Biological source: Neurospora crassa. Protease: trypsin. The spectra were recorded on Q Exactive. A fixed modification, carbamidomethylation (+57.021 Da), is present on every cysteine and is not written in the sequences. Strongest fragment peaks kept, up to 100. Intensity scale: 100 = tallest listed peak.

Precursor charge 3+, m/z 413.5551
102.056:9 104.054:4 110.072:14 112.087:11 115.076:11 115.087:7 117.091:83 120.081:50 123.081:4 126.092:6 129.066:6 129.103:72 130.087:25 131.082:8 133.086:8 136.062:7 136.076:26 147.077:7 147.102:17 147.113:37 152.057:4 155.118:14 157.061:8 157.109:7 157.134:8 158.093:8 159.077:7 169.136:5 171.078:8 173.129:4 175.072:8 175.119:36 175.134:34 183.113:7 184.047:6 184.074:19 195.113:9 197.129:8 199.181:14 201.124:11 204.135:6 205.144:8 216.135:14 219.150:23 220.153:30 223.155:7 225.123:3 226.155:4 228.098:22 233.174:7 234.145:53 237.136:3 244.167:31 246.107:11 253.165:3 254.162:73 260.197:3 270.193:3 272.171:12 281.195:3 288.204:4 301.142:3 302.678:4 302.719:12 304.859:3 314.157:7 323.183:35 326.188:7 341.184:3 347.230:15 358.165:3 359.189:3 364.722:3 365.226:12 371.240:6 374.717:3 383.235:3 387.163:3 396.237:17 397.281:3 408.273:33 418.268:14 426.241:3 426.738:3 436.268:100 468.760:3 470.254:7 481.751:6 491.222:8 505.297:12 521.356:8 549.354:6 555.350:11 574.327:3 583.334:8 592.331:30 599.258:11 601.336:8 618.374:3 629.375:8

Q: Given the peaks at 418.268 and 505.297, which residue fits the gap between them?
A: Spacing 87.029 -> serine (S), residue mass 87.032.

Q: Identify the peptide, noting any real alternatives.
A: {"RPS[Phospho]LLSSAISK": "almost certain, 99%"}

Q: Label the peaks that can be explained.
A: 112.087: imm R-NH3, 129.103: y1-H2O, 130.087: y1-NH3, 147.113: y1, 201.124: y4-NH3(2+), 216.135: y2-H2O, 228.098: internal-SSA-H2O, 234.145: y2, 237.136: b2-NH3, 246.107: internal-SSA, 254.162: b2, 323.183: b3-H3PO4, 347.230: y3, 418.268: y4, 436.268: b4-H3PO4, 505.297: y5, 549.354: b5-H3PO4, 574.327: y6-H2O, 592.331: y6